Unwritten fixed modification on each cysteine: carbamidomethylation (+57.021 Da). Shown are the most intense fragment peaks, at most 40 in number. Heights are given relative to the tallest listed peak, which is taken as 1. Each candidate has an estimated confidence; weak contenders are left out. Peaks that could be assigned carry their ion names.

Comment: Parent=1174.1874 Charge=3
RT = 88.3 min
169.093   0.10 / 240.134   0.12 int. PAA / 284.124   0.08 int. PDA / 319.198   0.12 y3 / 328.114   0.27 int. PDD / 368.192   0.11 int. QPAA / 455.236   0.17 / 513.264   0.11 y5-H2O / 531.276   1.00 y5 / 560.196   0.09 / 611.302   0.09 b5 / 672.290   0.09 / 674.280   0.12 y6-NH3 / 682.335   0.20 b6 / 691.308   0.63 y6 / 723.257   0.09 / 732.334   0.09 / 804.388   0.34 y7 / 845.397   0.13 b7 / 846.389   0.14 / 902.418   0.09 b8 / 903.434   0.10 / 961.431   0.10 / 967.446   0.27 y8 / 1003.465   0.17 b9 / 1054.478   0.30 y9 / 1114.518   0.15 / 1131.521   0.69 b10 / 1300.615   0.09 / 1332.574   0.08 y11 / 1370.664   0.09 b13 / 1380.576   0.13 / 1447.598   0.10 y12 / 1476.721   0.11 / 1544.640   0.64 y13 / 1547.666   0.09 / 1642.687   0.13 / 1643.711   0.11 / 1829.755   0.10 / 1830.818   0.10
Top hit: KFFGMAYGTQPAAQSNYNPDDYSYLCPDATK (prob. 0.99)
Mods: only the fixed ones; Theoretical neutral mass: 3519.5388 Da; Explained intensity: 74%; Backbone bonds with an ion: 16 of 30; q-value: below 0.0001; From protein: Transferrin-like domain-containing protein (g.39929, A0A1B6FPE0); Protein positions: 43-73; Order taken from the database: K1-M5, P11-A13, Q14-N18, D21-Y22, P27-D28, A29-K31

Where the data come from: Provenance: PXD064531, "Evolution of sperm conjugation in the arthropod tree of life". Proteins were cut into peptides with trypsin. What were the spectra measured on? Orbitrap Fusion Lumos.